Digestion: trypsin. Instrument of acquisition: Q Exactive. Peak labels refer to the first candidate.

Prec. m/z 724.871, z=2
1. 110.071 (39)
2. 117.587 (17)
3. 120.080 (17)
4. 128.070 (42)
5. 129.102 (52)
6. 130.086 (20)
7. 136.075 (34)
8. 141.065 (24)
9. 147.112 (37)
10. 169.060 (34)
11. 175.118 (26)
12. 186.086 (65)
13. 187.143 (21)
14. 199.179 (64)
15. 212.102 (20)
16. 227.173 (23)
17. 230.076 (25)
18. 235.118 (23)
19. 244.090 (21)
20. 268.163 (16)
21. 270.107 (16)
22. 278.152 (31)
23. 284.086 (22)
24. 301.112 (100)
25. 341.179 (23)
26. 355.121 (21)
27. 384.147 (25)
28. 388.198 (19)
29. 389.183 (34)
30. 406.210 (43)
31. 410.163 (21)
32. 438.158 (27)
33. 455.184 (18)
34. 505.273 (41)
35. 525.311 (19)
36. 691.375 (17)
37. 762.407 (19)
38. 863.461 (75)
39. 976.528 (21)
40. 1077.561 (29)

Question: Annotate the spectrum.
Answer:
- y1, 147.112
- y2, 278.152
- y3, 406.210
- y4, 505.273
- y6, 691.375
- y7, 762.407
- y8, 863.461
- b2, 186.086
- b3, 301.112
- y1-H2O, 129.102
- y1-NH3, 130.086
- y3-H2O, 388.198
- y3-NH3, 389.183
- b2-NH3, 169.060
- b3-NH3, 284.086
- b4-NH3, 355.121
- b5-H2O, 455.184
- int. ND, 230.076

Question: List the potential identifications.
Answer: ANDATITASVVQMK (very strong, 99%)